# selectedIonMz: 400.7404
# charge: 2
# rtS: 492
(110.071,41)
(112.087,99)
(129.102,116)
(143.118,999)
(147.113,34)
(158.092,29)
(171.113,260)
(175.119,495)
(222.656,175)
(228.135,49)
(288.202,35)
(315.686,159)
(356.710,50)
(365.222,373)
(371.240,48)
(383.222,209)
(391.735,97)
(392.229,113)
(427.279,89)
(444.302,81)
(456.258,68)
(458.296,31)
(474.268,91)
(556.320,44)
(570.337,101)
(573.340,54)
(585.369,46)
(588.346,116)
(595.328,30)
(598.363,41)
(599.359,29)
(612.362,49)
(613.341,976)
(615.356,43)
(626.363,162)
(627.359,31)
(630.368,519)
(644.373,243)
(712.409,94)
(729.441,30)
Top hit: AVGELRR
ID confidence: 99%
Elemental formula: C33H61N13O10
Theoretical neutral mass: 799.4664 Da
Intensity explained: 78%
Cleavages seen: 5 of 6
Taxon: Akkermansia muciniphila
Observed mass: 799.466 Da
Peak assignments:
imm. R-NH3	112.087
a2	143.118
y1-NH3	158.092
b2	171.113
y1	175.119
b3	228.135
y5++	315.686
y6-NH3++	356.710
y6++	365.222
parent-H2O++	391.735
parent-NH3++	392.229
y3-NH3	427.279
y3	444.302
internal GELR	456.258
y4-NH3	556.320
y4	573.340
a6	598.363
y5-H2O	612.362
y5-NH3	613.341
b6	626.363
y5	630.368
y6-NH3	712.409
y6	729.441

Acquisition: The biological material was derived from Akkermansia muciniphila ATCC BAA-835. Conditions of this sample: strain: MucT (ATCC BAA-835); material: cells; medium: basal medium; treatment: vehicle control; time: 12 h. Cleaved with trypsin. Fragmentation by HCD; spectra measured on Orbitrap Exploris 480.